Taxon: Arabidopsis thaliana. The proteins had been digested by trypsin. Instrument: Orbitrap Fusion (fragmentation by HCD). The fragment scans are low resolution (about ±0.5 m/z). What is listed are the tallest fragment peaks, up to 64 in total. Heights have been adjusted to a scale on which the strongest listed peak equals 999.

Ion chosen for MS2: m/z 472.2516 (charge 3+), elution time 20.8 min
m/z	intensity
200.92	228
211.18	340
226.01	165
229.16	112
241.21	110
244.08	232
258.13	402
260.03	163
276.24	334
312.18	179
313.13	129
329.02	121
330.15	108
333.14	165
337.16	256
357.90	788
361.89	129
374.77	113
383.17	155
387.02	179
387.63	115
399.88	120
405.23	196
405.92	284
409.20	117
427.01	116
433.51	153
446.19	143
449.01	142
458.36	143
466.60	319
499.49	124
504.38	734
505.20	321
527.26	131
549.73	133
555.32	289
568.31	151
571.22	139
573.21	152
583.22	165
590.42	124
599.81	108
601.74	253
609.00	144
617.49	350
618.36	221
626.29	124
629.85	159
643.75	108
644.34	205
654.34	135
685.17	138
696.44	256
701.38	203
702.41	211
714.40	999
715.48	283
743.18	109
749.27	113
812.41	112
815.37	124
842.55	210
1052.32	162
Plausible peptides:
#1 KAEEDKPIVEEK - 0.85
#2 KAEEDKPLVEEK - 0.10
I/L variants: identical fragment masses.
Formula: C61H103N15O23
Explained intensity: 42%
Backbone bonds with an ion: 7 of 11
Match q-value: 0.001
Order taken from the database: K1-E4, E11-K12
Peak labels, taking the likeliest candidate: y2 276.24; b3-NH3 312.18; y6(2+) 357.90; b7(2+) 399.88; y3 405.23; b4 458.36; prec-H2O(3+) 466.60; y4 504.38; y4 isotope 505.20; b5-H2O 555.32; b5 573.21; y5 617.49; b6 701.38; y6 714.40; y6 isotope 715.48; y7 842.55